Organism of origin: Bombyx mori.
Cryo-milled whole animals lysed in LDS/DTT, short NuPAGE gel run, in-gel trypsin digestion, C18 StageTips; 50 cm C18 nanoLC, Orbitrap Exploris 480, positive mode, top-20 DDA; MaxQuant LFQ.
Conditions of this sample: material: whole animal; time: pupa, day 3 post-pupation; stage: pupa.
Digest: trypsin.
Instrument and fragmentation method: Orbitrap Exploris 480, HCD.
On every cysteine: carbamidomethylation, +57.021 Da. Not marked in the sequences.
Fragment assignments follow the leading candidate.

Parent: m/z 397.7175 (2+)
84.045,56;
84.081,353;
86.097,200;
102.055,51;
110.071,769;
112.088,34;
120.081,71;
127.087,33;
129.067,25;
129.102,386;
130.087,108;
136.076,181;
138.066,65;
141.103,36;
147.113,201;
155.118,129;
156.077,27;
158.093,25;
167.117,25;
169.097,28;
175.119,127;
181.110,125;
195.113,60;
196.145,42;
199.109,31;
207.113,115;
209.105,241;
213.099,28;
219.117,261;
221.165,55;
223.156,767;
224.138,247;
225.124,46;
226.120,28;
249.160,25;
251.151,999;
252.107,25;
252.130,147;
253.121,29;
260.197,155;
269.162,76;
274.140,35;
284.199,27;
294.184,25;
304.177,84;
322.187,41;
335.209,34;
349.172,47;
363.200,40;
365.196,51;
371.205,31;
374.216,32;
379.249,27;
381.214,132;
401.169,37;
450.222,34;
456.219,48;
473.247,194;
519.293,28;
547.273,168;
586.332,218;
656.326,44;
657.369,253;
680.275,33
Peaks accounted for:
ion	m/z
Imm-L/I	86.097
Imm-H	110.071
Imm-R-NH3	112.088
y1-NH3	158.093
y1	175.119
a2	181.110
b2	209.105
b3-H2O	304.177
b3	322.187
y4-NH3	456.219
y4	473.247
y5	586.332
y6	657.369
Shortlist:
1. HALPNSR, very likely
PTMs: none
Chemical formula: C33H55N13O10
Monoisotopic mass: 793.4195 Da
Precursor error: +1.2 ppm
Backbone bonds with an ion: 4 of 6
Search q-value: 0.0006
Protein: ATP-dependent Clp protease proteolytic subunit (A0A8R2M806)
Order not fixed by the main ion series: P4-S6